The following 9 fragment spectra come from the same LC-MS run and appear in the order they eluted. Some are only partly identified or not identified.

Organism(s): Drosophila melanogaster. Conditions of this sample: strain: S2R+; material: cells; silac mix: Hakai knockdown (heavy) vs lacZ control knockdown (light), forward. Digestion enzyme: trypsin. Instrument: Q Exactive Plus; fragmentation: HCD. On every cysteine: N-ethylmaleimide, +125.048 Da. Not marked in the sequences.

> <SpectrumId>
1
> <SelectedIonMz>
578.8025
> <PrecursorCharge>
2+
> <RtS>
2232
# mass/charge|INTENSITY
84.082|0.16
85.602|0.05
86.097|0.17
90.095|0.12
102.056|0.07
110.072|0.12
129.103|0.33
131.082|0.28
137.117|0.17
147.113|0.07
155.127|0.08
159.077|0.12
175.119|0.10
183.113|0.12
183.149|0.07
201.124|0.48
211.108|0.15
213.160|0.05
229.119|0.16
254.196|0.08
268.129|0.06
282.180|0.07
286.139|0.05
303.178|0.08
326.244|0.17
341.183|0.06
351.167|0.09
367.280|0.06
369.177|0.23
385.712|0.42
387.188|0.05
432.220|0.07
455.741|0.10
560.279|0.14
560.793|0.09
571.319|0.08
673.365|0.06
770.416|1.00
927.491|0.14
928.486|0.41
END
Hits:
#1 EVGTPLQQ(deam)QR, probability 0.90
#2 EVGTPLQQQ(deam)R, probability 0.05
Modified residues: deamidation on Q8
Elemental formula: C48H81N15O18
Calculated monoisotopic mass: 1155.5884 Da
Mass error: +1.8 ppm
Cleavages seen: 8 of 9
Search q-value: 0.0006
Species: Drosophila melanogaster
What each peak is (top candidate): imm(L/I) at 86.097 | a1 at 102.056 | GT-CO internal at 131.082 | GT internal at 159.077 | y1 at 175.119 | a2 at 201.124 | b2-H2O at 211.108 | b2 at 229.119 | b3-H2O at 268.129 | b3 at 286.139 | y2 at 303.178 | b4-H2O at 369.177 | y6++ at 385.712 | b4 at 387.188 | y3 at 432.220 | y8-H2O++ at 455.741 | y4 at 560.279 | y5 at 673.365 | y6 at 770.416 | y8 at 928.486

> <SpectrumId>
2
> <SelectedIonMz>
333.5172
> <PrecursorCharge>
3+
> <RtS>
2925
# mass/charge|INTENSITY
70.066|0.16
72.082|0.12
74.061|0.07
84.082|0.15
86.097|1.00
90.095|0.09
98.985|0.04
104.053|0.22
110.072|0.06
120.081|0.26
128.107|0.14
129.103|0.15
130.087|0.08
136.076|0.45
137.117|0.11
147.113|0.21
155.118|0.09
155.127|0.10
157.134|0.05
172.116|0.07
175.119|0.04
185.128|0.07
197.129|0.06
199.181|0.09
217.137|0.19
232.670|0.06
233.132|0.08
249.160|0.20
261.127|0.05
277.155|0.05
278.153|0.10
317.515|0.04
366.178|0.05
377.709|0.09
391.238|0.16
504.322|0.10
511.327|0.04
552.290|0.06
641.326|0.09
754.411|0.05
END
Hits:
#1 MIIN(deam)HIEK, probability 0.40
What each peak is: y1++ at 74.061 | imm(K-NH3) at 84.082 | imm(L/I) at 86.097 | imm(M) at 104.053 | imm(H) at 110.072 | y1-H2O at 129.103 | y1-NH3 at 130.087 | y1 at 147.113 | a2 at 217.137 | IN(deam)H internal at 366.178 | y6++ at 377.709 | y5 at 641.326 | y6 at 754.411

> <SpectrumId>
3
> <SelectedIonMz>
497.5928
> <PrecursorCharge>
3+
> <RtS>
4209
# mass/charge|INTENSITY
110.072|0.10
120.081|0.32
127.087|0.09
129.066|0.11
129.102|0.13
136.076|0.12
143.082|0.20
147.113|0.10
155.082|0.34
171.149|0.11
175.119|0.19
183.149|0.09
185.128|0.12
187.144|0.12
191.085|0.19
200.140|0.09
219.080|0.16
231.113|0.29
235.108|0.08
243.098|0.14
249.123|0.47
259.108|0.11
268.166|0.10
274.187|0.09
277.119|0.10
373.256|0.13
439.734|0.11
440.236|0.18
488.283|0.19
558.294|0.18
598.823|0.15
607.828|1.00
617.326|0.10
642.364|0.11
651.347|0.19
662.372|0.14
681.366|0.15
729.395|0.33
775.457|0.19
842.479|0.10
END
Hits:
#1 (ac)-SFVRPSGTEDVVR, probability 0.85
Modified residues: acetylation on the N-terminus
Elemental formula: C64H103N19O22
Calculated monoisotopic mass: 1489.7525 Da
Mass error: +2.7 ppm
Cleavages seen: 8 of 12
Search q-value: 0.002
Species: Drosophila melanogaster
What each peak is: imm(F) at 120.081 | y1 at 175.119 | a2 at 249.123 | b2-H2O at 259.108 | y2 at 274.187 | b2 at 277.119 | y3 at 373.256 | y4 at 488.283 | y10++ at 558.294 | y11-H2O++ at 598.823 | y11++ at 607.828 | y5 at 617.326 | y12++ at 681.366

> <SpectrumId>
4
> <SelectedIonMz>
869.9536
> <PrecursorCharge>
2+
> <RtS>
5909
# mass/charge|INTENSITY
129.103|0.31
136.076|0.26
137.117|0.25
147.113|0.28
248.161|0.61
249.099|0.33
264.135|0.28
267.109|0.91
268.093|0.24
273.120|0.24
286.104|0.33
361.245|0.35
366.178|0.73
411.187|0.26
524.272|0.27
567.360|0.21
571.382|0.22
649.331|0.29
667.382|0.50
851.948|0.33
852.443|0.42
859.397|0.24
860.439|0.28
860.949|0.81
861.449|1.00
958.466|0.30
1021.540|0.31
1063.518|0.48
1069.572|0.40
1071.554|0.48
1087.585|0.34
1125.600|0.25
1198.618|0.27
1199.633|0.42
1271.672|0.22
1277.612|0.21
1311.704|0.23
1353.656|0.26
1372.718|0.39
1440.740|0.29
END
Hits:
#1 EHVTSILVEIAM(ox)DHK at M+1, probability 0.99
Modified residues: oxidation on M12
Elemental formula: C75H124N20O25S
Calculated monoisotopic mass: 1736.8767 Da
Cleavages seen: 7 of 14
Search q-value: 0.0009
What each peak is: y1-H2O at 129.103 | y1 at 147.113 | b2-H2O at 249.099 | b2 at 267.109 | b3 at 366.178 | b6-H2O at 649.331 | y7 at 859.397 | precursor-H2O++ at 860.439 | y8 at 958.466 | y9 at 1071.554 | y11 at 1271.672 | y12 at 1372.718

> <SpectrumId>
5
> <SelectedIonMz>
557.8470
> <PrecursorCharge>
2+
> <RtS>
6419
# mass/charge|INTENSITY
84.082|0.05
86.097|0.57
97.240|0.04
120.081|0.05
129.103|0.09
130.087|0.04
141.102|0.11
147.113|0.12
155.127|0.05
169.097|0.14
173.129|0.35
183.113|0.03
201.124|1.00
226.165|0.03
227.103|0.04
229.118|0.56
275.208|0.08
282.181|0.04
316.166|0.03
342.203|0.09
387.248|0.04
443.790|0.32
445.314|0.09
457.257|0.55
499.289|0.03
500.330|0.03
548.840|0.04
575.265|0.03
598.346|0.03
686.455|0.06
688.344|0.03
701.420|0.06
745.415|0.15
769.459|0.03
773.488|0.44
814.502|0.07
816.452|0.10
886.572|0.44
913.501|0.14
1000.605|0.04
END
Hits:
#1 ISVLLEQLAK at M+1, probability 0.90
Modified residues: none
Elemental formula: C51H92N12O15
Calculated monoisotopic mass: 1112.6805 Da
Cleavages seen: 5 of 9
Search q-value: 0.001
Species: Drosophila melanogaster
What each peak is: imm(K-NH3) at 84.082 | imm(L/I) at 86.097 | y1-H2O at 129.103 | y1-NH3 at 130.087 | y1 at 147.113 | a2 at 173.129 | b2-H2O at 183.113 | b2 at 201.124 | b3-H2O at 282.181 | precursor-NH3++ at 548.840 | y6 at 701.420 | y7 at 814.502 | y9 at 1000.605

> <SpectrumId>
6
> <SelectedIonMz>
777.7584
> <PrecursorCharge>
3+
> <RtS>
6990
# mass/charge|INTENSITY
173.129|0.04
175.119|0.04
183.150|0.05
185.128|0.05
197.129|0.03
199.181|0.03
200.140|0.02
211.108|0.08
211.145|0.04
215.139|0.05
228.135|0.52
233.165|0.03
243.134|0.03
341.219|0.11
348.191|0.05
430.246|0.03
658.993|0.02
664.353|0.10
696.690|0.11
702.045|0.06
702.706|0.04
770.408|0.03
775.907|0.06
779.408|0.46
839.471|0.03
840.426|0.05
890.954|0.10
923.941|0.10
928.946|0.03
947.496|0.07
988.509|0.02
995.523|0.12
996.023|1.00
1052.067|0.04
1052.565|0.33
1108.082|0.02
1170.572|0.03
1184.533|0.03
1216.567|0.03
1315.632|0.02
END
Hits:
#1 VQLPLTETIR(+10)PPEEIQEYR(+10), probability 0.99
Modified residues: a heavy SILAC label on R10 and a heavy SILAC label on R19
Elemental formula: C91[13C]12H167N19[15N]8O33
Calculated monoisotopic mass: 2330.2385 Da
Mass error: +6.4 ppm
Cleavages seen: 9 of 18
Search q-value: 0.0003
Species: Drosophila melanogaster
What each peak is: LP-CO internal at 183.150 | y1 at 185.128 | LT-H2O internal at 197.129 | a2 at 200.140 | b2-NH3 at 211.108 | LP internal at 211.145 | LT internal at 215.139 | b2 at 228.135 | EI internal at 243.134 | b3 at 341.219 | y2 at 348.191 | y16+++ at 664.353 | y17+++ at 702.045 | y12++ at 775.907 | y13++ at 840.426 | y14++ at 890.954 | y15++ at 947.496 | y16++ at 996.023 | y17++ at 1052.565 | y18-NH3++ at 1108.082 | y9 at 1170.572

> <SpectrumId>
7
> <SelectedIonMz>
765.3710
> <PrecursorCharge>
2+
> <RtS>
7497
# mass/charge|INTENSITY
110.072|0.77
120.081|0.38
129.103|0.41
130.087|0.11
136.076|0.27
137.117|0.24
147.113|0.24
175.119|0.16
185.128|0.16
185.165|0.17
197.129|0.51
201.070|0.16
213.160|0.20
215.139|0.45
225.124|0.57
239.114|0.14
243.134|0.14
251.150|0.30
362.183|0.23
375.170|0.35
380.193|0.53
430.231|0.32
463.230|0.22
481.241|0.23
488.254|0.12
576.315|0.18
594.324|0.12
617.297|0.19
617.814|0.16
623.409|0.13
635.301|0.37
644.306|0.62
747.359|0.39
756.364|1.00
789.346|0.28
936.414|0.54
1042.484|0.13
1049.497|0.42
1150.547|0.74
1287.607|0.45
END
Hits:
#1 (ac)-SLHTLFGDELCK, probability 0.90
Modified residues: acetylation on the N-terminus
Elemental formula: C68H104N16O22S
Calculated monoisotopic mass: 1528.7232 Da
Mass error: +2.8 ppm
Cleavages seen: 9 of 11
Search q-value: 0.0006
Species: Bos taurus
What each peak is: imm(H) at 110.072 | imm(F) at 120.081 | y1-H2O at 129.103 | y1-NH3 at 130.087 | y1 at 147.113 | a2 at 215.139 | b2-H2O at 225.124 | HT internal at 239.114 | b2 at 243.134 | LH internal at 251.150 | b3-H2O at 362.183 | y2 at 375.170 | b3 at 380.193 | b4-H2O at 463.230 | b4 at 481.241 | y3 at 488.254 | b5-H2O at 576.315 | b5 at 594.324 | y4 at 617.297 | y10-H2O++ at 635.301 | y10++ at 644.306 | precursor-H2O++ at 756.364 | y6 at 789.346 | y7 at 936.414 | b9 at 1042.484 | y8 at 1049.497 | y9 at 1150.547 | y10 at 1287.607

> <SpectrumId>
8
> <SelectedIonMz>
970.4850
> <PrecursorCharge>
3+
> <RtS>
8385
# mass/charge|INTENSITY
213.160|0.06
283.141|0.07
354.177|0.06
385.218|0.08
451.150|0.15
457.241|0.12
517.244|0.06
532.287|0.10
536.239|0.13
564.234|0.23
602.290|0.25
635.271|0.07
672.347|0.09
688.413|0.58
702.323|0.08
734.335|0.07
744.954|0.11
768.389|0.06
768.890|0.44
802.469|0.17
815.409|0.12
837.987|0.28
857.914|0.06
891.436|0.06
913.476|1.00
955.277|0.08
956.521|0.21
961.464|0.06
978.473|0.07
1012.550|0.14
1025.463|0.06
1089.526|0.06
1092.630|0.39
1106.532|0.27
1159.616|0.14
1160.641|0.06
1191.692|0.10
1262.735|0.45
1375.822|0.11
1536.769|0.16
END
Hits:
#1 M(ox)QQLGQIYQPNAASGFFVPTLPSNQ(deam)R, probability 0.70
#2 M(ox)QQLGQIYQPNAASGFFVPTLPSN(deam)QR, probability 0.15
Species: Drosophila melanogaster
What each peak is (top candidate): PNA internal at 283.141 | PNAA internal at 354.177 | y8++ at 457.241 | b4 at 517.244 | y5 at 602.290 | b6 at 702.323 | b7 at 815.409 | y8 at 913.476 | b8 at 978.473 | y9 at 1012.550 | b9 at 1106.532 | y10 at 1159.616

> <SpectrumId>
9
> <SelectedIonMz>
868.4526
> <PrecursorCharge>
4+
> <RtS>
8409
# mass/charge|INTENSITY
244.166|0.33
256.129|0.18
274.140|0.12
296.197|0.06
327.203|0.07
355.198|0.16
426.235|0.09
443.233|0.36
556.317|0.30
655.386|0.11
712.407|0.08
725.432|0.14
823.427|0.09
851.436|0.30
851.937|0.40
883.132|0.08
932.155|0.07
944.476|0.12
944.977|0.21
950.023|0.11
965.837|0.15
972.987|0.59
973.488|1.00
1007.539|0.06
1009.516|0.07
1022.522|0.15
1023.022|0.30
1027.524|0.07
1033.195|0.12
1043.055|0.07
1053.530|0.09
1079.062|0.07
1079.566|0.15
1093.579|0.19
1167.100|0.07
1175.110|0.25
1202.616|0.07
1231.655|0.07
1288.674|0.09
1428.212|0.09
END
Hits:
#1 TATVAMTFANLYTADGQNHGLHGFLIPIRDPK at M+1, probability 0.90
Modified residues: none
Elemental formula: C156H241N43O45S
Calculated monoisotopic mass: 3468.7612 Da
Cleavages seen: 15 of 31
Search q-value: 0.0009
What each peak is: y2 at 244.166 | b3-H2O at 256.129 | b3 at 274.140 | b4-H2O at 355.198 | b5-H2O at 426.235 | y6 at 725.432 | y24+++ at 883.132 | y25+++ at 932.155 | y17++ at 950.023 | y26+++ at 965.837 | y18++ at 1007.539 | y27+++ at 1009.516 | y28+++ at 1033.195 | y19++ at 1043.055 | y20++ at 1093.579 | y21++ at 1175.110 | y22++ at 1231.655 | y23++ at 1288.674